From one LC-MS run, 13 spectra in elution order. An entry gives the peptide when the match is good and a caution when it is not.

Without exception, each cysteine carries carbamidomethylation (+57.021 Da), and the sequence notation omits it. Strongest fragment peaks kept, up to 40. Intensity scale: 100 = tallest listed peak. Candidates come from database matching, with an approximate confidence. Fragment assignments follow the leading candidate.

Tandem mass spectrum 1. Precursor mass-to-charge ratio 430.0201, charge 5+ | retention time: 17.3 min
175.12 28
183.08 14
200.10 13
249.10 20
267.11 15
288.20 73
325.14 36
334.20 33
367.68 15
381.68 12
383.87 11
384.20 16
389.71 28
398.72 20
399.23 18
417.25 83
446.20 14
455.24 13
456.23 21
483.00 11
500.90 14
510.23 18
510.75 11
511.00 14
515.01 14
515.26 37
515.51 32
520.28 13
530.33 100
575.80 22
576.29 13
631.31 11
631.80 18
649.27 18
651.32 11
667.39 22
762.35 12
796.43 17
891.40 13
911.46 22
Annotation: y1 +R at 175.12, y2 +L at 288.20, y3 +E at 417.25, y4 +L at 530.33, y5 +H at 667.39, y5++ at 334.20, y6 +E at 796.43, y6++ at 398.72, y7 +D at 911.46, y7++ at 456.23, y8++ +K at 520.28, b2 +AQ at 200.10, y6-H2O++ at 389.71, y9-NH3++ at 575.80, b2-NH3 at 183.08, int EH-H2O at 249.10, int EH at 267.11, int KDEH at 510.23
What it could be:
  AQEHRDLEQKDEHLELR | firm
Modified residues: none | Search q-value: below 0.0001 | Order not fixed by the main ion series: A1-Q2, E3-Q9

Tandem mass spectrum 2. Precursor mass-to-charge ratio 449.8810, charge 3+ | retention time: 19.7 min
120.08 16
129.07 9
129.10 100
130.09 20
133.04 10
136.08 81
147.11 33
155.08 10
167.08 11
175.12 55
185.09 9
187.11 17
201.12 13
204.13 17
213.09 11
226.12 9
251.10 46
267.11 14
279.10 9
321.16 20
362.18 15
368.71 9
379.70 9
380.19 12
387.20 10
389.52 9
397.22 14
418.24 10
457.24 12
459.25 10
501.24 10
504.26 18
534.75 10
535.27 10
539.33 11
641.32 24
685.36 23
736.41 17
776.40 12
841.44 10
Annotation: y1 +R at 175.12, y4 +QNS at 504.26, y5 +H at 641.32, y5++ at 321.16, y7 +SL at 841.44, y9++ +VE at 535.27, b2 +DY at 279.10, b9-H2O++ at 534.75, a2 at 251.10, imm Y at 136.08
What it could be:
  DYVESLHQNSR | fair

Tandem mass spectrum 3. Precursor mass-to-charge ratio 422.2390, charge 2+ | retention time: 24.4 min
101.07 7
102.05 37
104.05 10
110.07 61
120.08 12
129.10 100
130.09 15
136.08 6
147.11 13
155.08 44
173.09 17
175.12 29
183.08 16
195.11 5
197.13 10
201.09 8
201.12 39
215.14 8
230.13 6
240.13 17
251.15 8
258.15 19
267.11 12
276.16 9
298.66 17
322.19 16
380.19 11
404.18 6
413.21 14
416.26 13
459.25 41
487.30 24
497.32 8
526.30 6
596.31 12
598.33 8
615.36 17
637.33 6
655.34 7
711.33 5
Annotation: y1 +R at 175.12, y4 +GLA at 416.26, y5 +A at 487.30, y6 +Q at 615.36, a2 at 201.12, imm Q at 101.07
What it could be:
  DLQAGLAR | good
Modified residues: none | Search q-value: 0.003 | Order not fixed by the main ion series: D1-L2, G5-A7

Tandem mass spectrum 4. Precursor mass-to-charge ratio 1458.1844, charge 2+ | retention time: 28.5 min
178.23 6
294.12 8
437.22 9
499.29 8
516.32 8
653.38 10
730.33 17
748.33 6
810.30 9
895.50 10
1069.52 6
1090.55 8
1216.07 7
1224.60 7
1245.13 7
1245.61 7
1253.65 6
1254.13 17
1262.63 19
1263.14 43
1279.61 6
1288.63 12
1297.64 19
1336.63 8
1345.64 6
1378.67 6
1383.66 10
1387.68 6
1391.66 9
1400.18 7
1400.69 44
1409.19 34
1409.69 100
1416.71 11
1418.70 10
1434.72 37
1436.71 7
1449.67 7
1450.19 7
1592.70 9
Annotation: y4 at 516.32, y5 +H at 653.38, y7 +EL at 895.50, y12 at 1434.72, y22++ at 1262.63, y4-NH3 at 499.29, y12-H2O at 1416.71, y22-H2O++ at 1253.65, y22-NH3++ at 1254.13, y23-NH3++ at 1297.64, b3-H3PO4 at 294.12, b7-H3PO4 at 730.33, b7-H2O at 810.30, b13-H3PO4 at 1383.66, b23-H3PO4++ at 1279.61, precursor-H3PO4++ at 1409.19, precursor-NH3++ at 1449.67, int PTHT at 437.22, y22++ isotope at 1263.14, precursor-H3PO4++ isotope at 1409.69
What it could be:
  S[Phospho]HSPTHTPTPETKPPTEDELHQQIK | tentative
  SHS[Phospho]PTHTPTPETKPPTEDELHQQIK | tentative
The peaks do not settle the modification site.

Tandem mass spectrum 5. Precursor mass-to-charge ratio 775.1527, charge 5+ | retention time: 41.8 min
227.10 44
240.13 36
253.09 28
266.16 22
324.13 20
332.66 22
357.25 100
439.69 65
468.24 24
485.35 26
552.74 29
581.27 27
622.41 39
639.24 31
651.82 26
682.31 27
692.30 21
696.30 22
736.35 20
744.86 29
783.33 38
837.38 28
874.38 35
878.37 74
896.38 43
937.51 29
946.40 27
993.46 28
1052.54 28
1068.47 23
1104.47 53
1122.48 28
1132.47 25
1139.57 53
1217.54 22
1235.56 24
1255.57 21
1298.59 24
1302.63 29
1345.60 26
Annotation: y3 +PLK at 357.25, y4 +K at 485.35, y5 +H at 622.41, y8 +AED at 937.51, y9 +D at 1052.54, y10 +S at 1139.57, y11 +Y at 1302.63, y11++ at 651.82, y13++ +GE at 744.86, b8 at 896.38, b10 +PE at 1122.48, b11 +I at 1235.56, b12++ +Q at 682.31, b19++ at 1068.47, y13-NH3++ at 736.35, b2-H2O at 240.13, b6-H2O at 692.30, b8-H2O at 878.37, b8-H2O++ at 439.69, b10-H2O at 1104.47, b10-H2O++ at 552.74, b11-H2O at 1217.54, b12-H2O at 1345.60, int PE at 227.10, int DH at 253.09, int HK at 266.16, int DAH at 324.13, int PEIQ at 468.24
What it could be:
  EKEDAHADPEIQPMKEDDGTFGEYSDAEDHKPLK | good
Modified residues: none | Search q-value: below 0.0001 | Order not fixed by the main ion series: E1-D8, P9-E10, P13-G19, T20-F21, G22-E23, A27-D29, P32-K34

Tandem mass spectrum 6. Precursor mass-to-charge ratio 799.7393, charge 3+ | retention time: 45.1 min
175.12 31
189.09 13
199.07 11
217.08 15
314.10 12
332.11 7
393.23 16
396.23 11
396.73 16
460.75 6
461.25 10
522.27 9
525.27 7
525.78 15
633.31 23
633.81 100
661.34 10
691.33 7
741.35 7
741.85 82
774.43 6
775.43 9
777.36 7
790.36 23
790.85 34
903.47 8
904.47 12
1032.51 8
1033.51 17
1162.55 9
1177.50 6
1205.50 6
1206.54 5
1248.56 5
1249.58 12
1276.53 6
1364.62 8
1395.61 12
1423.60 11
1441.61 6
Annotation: no ion series assigned
What it could be: unassigned

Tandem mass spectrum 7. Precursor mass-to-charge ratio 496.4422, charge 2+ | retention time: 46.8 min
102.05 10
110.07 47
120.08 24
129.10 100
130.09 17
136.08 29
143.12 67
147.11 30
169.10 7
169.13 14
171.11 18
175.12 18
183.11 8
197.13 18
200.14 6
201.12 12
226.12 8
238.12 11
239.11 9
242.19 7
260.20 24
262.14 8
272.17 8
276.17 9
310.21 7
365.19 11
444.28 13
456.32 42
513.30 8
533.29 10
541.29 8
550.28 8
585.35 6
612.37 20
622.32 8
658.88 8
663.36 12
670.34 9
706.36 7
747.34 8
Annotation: no ion series assigned
What it could be: no peptide assigned

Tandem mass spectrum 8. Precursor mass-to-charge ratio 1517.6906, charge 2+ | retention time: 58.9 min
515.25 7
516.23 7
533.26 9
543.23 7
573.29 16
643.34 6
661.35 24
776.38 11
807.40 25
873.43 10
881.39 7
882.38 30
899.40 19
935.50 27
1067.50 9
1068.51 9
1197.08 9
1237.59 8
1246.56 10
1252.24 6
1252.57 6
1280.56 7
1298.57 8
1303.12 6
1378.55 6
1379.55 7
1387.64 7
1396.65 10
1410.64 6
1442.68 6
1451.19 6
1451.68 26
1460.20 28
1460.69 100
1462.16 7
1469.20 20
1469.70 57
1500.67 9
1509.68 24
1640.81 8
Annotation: y4 at 533.26, y5 +K at 661.35, y6 +D at 776.38, y8 +YQ at 1067.50, b16++ at 899.40, y4-H2O at 515.25, y4-NH3 at 516.23, y5-H2O at 643.34, b12-NH3 at 1378.55, y8 isotope at 1068.51, b12-NH3 isotope at 1379.55
What it could be:
  QGFPDRES[Phospho]PVSDLTSTGLYQDKQEEK | speculative
  QGFPDRESPVS[Phospho]DLTSTGLYQDKQEEK | speculative
  QGFPDRESPVSDLTS[Phospho]TGLYQDKQEEK | speculative
  QGFPDRESPVSDLT[Phospho]STGLYQDKQEEK | speculative
The peaks do not settle the modification site.

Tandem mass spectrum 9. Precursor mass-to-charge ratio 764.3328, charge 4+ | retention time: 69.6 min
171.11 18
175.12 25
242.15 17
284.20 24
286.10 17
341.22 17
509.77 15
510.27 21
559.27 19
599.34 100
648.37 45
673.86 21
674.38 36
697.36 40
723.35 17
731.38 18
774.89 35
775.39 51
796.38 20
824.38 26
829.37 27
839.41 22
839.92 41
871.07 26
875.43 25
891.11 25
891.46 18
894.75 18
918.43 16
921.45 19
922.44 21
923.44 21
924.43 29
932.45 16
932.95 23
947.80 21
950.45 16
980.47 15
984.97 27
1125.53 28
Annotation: no ion series assigned
What it could be: unassigned

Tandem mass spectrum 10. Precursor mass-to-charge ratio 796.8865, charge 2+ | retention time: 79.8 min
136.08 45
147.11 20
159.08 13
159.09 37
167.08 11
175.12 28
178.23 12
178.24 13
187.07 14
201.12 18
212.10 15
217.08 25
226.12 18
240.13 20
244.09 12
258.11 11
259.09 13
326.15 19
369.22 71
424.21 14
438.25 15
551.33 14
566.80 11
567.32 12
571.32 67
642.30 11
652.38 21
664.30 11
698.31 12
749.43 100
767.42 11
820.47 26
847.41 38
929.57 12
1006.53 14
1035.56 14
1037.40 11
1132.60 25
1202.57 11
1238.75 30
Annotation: no ion series assigned
What it could be: no confident match

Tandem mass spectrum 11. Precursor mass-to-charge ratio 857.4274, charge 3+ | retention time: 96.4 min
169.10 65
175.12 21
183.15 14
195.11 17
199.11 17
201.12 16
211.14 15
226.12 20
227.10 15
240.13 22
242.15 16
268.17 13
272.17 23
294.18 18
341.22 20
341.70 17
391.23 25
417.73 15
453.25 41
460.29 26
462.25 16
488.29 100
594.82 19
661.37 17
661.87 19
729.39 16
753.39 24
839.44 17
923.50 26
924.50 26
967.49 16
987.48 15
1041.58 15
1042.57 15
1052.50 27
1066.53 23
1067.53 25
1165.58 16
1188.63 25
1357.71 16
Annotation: no ion series assigned
What it could be: unidentified

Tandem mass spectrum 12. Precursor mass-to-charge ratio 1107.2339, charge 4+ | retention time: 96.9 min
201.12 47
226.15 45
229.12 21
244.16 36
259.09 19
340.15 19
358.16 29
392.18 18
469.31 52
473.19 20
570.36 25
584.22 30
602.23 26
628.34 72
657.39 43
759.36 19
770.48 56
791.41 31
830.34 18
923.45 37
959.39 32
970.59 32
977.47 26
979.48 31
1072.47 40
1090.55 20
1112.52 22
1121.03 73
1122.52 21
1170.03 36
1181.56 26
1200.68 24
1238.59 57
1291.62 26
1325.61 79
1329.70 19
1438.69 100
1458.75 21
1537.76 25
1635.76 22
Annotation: y2 +PK at 244.16, y4 +PK at 469.31, y5 +T at 570.36, y6 +S at 657.39, y7 +L at 770.48, y9 +SI at 970.59, y11 +TE at 1200.68, y21++ at 1170.03, b2 +EV at 229.12, b3 +E at 358.16, b5 +ED at 602.23, b7 +LD at 830.34, b9 +EL at 1072.47, y2-H2O at 226.15, y21-H3PO4++ at 1121.03, b3-H2O at 340.15, b5-H2O at 584.22, a2 at 201.12, int EE at 259.09, int VEED at 473.19
What it could be:
  EVEEDLDELYDSLEMYNPSDS[Phospho]GPEMEETESILSTPKPK | tentative
  EVEEDLDELYDSLEMYNPS[Phospho]DSGPEMEETESILSTPKPK | speculative
The peaks do not settle the modification site.
Looks chimeric with: DLYANTVLSGGTTMYPGIADR/2 at m/z 1108.04, with b3 at 392.18, y6 at 628.34, y7 at 791.41, y11 at 1181.56, y12 at 1238.59, y13 at 1325.61, y14 at 1438.69, y15 at 1537.76

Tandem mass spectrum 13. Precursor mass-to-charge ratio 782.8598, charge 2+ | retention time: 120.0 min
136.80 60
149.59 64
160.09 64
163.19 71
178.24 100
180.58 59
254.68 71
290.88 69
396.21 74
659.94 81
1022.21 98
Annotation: no ion series assigned
What it could be: unidentified

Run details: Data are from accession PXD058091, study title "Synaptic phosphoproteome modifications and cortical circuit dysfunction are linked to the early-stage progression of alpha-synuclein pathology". Origin (species): Mus musculus. Conditions of this sample: strain: C57; material: sensorimotor cortex homogenate; treatment: alpha-synuclein preformed fibrils; time: 3 months post-injection; extract: phosphopeptide enrichment (PolyMAC). Digested with trypsin. Run on Orbitrap Fusion Lumos, fragmented with HCD.